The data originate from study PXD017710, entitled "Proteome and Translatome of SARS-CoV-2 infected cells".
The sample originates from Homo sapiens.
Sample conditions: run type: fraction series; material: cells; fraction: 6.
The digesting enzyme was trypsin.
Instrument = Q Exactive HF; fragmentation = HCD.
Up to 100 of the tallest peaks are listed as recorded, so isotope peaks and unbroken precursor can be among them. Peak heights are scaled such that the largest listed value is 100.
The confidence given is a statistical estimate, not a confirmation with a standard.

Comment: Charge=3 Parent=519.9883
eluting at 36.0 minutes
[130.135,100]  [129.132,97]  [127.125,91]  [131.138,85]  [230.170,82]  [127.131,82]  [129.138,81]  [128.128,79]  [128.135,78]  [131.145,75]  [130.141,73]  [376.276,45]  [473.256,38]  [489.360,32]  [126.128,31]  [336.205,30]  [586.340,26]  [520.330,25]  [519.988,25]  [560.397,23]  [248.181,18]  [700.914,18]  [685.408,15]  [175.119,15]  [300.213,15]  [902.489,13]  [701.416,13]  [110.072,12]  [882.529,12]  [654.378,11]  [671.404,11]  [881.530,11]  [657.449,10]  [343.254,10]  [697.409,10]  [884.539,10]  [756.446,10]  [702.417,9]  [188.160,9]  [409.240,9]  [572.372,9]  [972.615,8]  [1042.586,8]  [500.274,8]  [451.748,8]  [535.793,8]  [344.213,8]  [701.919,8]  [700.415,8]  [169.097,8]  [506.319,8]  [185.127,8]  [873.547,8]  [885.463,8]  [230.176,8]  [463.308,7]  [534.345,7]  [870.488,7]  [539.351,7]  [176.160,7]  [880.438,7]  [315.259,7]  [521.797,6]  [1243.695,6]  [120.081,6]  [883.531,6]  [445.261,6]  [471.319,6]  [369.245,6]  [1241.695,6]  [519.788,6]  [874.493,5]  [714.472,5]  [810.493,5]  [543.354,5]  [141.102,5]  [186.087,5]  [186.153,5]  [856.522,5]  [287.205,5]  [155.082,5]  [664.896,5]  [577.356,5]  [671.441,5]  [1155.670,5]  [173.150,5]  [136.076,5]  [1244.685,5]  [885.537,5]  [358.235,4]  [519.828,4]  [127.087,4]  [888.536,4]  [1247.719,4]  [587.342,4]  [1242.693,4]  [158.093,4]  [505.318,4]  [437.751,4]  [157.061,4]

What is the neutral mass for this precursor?
From (m/z − 1.00728) × 3 we get 1556.943 Da.

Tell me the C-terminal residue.
R = arginine.

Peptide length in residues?
Residue count: 10.

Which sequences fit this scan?
(tmt)-NEIVANVGK(tmt)R
Estimated confidence: 99%

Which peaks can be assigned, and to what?
126.128 (tag reporter) | 127.125 (tag reporter) | 127.131 (tag reporter) | 128.128 (tag reporter) | 128.135 (tag reporter) | 129.132 (tag reporter) | 129.138 (tag reporter) | 130.135 (tag reporter) | 130.141 (tag reporter) | 131.138 (tag reporter) | 131.145 (tag reporter) | 158.093 (y1-17) | 175.119 (y1) | 230.170 (cleaved tag) | 344.213 (b1) | 445.261 (a2) | 473.256 (b2) | 519.988 (precursor^3) | 543.354 (y8^2) | 572.372 (y3-17) | 586.340 (b3) | 587.342 (b3+i) | 671.441 (y4-17) | 685.408 (b4) | 756.446 (b5) | 856.522 (y6-17) | 870.488 (b6) | 873.547 (y6) | 972.615 (y7)

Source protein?
Leucine-rich repeat flightless-interacting protein 1 (LRRFIP1, Q32MZ4), residues 306 to 315.